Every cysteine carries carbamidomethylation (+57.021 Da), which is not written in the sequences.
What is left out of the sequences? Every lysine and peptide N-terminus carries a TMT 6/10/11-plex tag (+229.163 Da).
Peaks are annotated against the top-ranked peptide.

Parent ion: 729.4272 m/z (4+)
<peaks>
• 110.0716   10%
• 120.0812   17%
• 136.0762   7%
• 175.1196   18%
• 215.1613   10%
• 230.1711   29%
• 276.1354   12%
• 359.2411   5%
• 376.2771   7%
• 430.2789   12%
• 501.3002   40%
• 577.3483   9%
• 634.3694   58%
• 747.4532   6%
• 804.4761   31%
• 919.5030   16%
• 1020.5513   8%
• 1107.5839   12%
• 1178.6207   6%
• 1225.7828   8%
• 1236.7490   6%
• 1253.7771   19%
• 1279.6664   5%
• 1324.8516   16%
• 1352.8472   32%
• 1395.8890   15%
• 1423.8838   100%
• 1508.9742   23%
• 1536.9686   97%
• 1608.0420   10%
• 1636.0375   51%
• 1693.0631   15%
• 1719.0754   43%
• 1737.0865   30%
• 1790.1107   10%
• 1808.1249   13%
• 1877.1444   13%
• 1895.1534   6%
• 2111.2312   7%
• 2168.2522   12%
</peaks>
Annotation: 120.0812 [imm. F], 175.1196 [y1], 230.1711 [intact tag], 276.1354 [internal GFA], 359.2411 [y3], 430.2789 [y4], 501.3002 [b2], 577.3483 [y5], 634.3694 [y6], 747.4532 [y7], 804.4761 [y8], 919.5030 [y9], 1020.5513 [y10], 1107.5839 [y11], 1178.6207 [y12], 1225.7828 [a7], 1236.7490 [b7-17], 1253.7771 [b7], 1279.6664 [y13], 1324.8516 [a8], 1352.8472 [b8], 1395.8890 [a9], 1423.8838 [b9], 1508.9742 [a10], 1536.9686 [b10], 1608.0420 [a11], 1636.0375 [b11], 1719.0754 [b12-18], 1737.0865 [b12], 1790.1107 [b13-18], 1808.1249 [b13], 1877.1444 [b14-18], 1895.1534 [b14], 2111.2312 [b16], 2168.2522 [b17]
Best hit: RDPLANKVALVTASTDGIGFAIAR
Confidence: high, 99%
Modifications: only the fixed ones; Theoretical neutral mass: 2913.6806 Da; Share of listed intensity explained: 94%; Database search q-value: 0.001; Protein match: Dehydrogenase/reductase SDR family member 4 (DHRS4, Q9BTZ2); Position in protein: 27-50; Organism: Homo sapiens; Order taken from the database: R1-D2, P3-K7, I22-A23

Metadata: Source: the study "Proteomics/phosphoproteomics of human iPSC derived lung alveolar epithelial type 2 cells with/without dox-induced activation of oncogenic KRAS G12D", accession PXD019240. Origin (species): Homo sapiens. Sample conditions: strain: iPSC line with NKX2-1 GFP and SFTPC tdTomato reporters; material: iPSC-derived alveolar epithelial type 2 cells; genotype: doxycycline-inducible KRAS G12D in AAVS1; extract: whole proteome; tmt mix: doxycycline vs vehicle. Digest: trypsin. Which instrument? Q Exactive HF-X. Note that fragments of known charge are reported as if singly charged.